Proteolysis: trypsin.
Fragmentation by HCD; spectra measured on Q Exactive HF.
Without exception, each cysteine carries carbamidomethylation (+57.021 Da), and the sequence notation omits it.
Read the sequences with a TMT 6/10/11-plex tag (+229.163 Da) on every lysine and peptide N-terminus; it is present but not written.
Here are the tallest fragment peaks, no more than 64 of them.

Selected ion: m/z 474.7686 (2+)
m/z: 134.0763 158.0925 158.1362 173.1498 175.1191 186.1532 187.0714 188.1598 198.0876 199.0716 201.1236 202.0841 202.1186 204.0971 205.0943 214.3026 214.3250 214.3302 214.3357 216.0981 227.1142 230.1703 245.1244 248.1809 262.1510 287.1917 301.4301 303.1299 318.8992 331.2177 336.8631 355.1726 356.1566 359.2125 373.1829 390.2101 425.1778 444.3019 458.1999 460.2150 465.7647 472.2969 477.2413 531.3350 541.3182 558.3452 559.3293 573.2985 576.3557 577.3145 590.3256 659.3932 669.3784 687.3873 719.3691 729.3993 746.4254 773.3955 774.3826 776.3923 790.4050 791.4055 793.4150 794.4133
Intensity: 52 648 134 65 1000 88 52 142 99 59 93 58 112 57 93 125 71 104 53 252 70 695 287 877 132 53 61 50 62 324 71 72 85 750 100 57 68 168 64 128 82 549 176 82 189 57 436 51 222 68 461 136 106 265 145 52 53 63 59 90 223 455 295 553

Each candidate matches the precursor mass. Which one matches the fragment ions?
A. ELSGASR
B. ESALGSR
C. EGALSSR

A
Matches (b and y ions) = 9 for A, 5 for B and 5 for C.

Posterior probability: 0.95
Peak assignments: 158.0925 y(1)-NH3, 175.1191 y(1), 198.0876 internal-SGA-H2O, 201.1236 internal-LS, 216.0981 internal-SGA, 230.1703 intact tag, 245.1244 y(2)-NH3, 262.1510 y(2), 303.1299 internal-SGAS, 331.2177 a(1), 359.2125 b(1), 373.1829 y(4)-NH3, 390.2101 y(4), 444.3019 a(2), 460.2150 y(5)-NH3, 465.7647 precursor-H2O²⁺, 472.2969 b(2), 477.2413 y(5), 531.3350 a(3), 541.3182 b(3)-H2O, 559.3293 b(3), 573.2985 y(6)-NH3, 590.3256 y(6), 659.3932 a(5), 669.3784 b(5)-H2O, 687.3873 b(5)